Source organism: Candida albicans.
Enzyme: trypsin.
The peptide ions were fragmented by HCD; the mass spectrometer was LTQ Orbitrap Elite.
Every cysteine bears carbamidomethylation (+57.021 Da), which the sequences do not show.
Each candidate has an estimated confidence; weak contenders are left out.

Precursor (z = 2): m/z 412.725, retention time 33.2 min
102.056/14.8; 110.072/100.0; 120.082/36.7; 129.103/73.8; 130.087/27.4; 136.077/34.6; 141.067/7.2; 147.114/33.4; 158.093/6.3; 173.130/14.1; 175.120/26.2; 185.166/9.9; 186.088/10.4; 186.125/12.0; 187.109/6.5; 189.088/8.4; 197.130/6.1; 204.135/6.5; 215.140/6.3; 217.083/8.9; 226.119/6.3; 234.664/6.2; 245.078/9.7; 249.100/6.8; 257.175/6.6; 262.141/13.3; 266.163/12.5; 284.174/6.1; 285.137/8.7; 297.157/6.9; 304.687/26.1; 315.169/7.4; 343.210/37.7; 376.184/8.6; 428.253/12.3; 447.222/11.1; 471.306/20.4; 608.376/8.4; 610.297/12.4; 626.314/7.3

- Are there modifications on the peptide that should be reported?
  Negative.

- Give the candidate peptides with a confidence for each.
  SEHKPAR (0.95)

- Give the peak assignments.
  110.07 -> imm. H | 343.21 -> y3 | 175.12 -> y1 | 304.69 -> y5++ | 471.31 -> y4 | 102.06 -> imm. E | 217.08 -> b2 | 189.09 -> a2 | 158.09 -> y1-NH3